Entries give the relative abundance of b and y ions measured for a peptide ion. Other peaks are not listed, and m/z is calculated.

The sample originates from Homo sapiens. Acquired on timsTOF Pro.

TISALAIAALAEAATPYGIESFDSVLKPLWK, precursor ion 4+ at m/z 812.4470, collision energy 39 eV
333.19 (0.66) <y2>
373.21 (0.54) <b4>
543.32 (0.82) <y9 2+>
543.33 (0.65) <y4>
557.33 (0.74) <b6>
616.86 (0.52) <y10 2+>
670.41 (0.53) <b7>
671.42 (0.59) <y5>
741.45 (0.56) <b8>
781.43 (0.61) <y13 2+>
784.51 (0.28) <y6>
809.95 (1.00) <y14 2+>
812.49 (0.49) <b9>
883.58 (0.33) <y7>
891.48 (0.29) <y15 2+>
925.57 (0.18) <b10>
940.00 (0.90) <y16 2+>
970.61 (0.35) <y8>
990.53 (0.58) <y17 2+>
996.61 (0.27) <b11>
1026.05 (0.44) <y18 2+>
1061.56 (0.59) <y19 2+>
1085.64 (0.31) <y9>
1126.09 (0.71) <y20 2+>
1161.60 (0.51) <y21 2+>
1218.15 (0.62) <y22 2+>
1401.25 (0.06) <b28 2+>
1448.78 (0.12) <y12>

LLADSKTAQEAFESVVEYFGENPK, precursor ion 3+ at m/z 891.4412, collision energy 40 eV
227.18 (0.66) <b2>
298.21 (1.00) <b3>
529.28 (0.43) <b10 2+>
544.27 (0.64) <y5>
564.80 (0.76) <b11 2+>
691.34 (0.50) <y6>
746.37 (0.54) <b14 2+>
795.90 (0.56) <b15 2+>
800.45 (0.05) <b8>
854.40 (0.48) <y7>
872.91 (0.12) <y15 2+>
928.51 (0.19) <b9>
983.45 (0.27) <y8>
1057.55 (0.35) <b10>
1082.52 (0.18) <y9>
1128.59 (0.34) <b11>
1188.06 (0.57) <y21 2+>
1215.08 (0.33) <b22 2+>
1223.57 (0.78) <y22 2+>
1268.62 (0.15) <y11>
1275.66 (0.19) <b12>

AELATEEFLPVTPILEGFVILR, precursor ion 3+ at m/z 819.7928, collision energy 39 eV
578.86 (0.95) <y10 2+>
615.30 (0.41) <b6>
629.38 (0.77) <y11 2+>
647.42 (0.52) <y5>
704.45 (0.32) <y6>
727.44 (0.80) <y13 2+>
744.34 (1.00) <b7>
833.49 (0.69) <y7>
891.41 (0.58) <b8>
946.57 (0.39) <y8>
1004.49 (0.38) <b9>
1156.71 (0.08) <y10>
1301.66 (0.39) <b12>
1453.88 (0.36) <y13>

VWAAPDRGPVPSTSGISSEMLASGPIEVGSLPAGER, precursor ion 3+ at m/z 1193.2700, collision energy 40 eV
432.22 (0.61) <y4>
529.27 (0.83) <y5>
612.83 (0.97) <y12 2+>
642.36 (0.18) <y6>
786.41 (0.53) <y8>
796.41 (0.74) <b16 2+>
853.43 (0.50) <b8>
885.48 (0.21) <y9>
947.97 (1.00) <b19 2+>
1013.49 (0.77) <b20 2+>
1049.55 (0.28) <b10>
1070.03 (0.74) <b21 2+>
1105.55 (0.62) <b22 2+>
1149.07 (0.74) <b23 2+>
1177.58 (0.42) <b24 2+>
1224.66 (0.77) <y12>
1233.64 (0.25) <b12>
1281.68 (0.35) <y13>
1368.71 (0.48) <y14>
1525.27 (0.45) <b31 2+>
1591.82 (0.38) <b16>

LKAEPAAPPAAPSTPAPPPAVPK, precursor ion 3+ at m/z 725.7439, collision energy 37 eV
343.23 (0.61) <y3>
353.22 (0.52) <y7 2+>
437.26 (0.77) <y9 2+>
442.27 (0.38) <b4>
487.79 (0.78) <y10 2+>
509.29 (0.34) <b11 2+>
557.82 (0.54) <b12 2+>
579.83 (0.66) <y12 2+>
608.38 (0.45) <y6>
681.39 (0.50) <b7>
705.43 (0.59) <y7>
735.90 (0.59) <b16 2+>
747.92 (1.00) <y16 2+>
776.47 (0.45) <y8>
778.45 (0.40) <b8>
818.96 (0.05) <y18 2+>
873.52 (0.73) <y9>
875.50 (0.42) <b9>
881.48 (0.51) <b19 2+>
946.54 (0.48) <b10>
974.57 (0.24) <y10>
1017.57 (0.40) <b11>
1158.65 (0.24) <y12>
1201.66 (0.16) <b13>
1300.73 (0.22) <y14>

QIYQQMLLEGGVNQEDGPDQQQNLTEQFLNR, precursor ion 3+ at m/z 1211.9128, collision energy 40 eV
677.37 (0.60) <y5>
695.86 (1.00) <y11 2+>
759.89 (0.73) <y12 2+>
806.42 (0.72) <y6>
894.44 (0.60) <y15 2+>
907.46 (0.43) <y7>
951.95 (0.09) <y16 2+>
1018.54 (0.81) <b8>
1020.55 (0.77) <y8>
1134.59 (0.59) <y9>
1147.58 (0.28) <b9>
1204.60 (0.36) <b10>
1215.57 (0.54) <y21 2+>
1244.08 (0.83) <y22 2+>
1308.60 (0.98) <y23 2+>
1360.69 (0.30) <b12>
1365.14 (0.62) <y24 2+>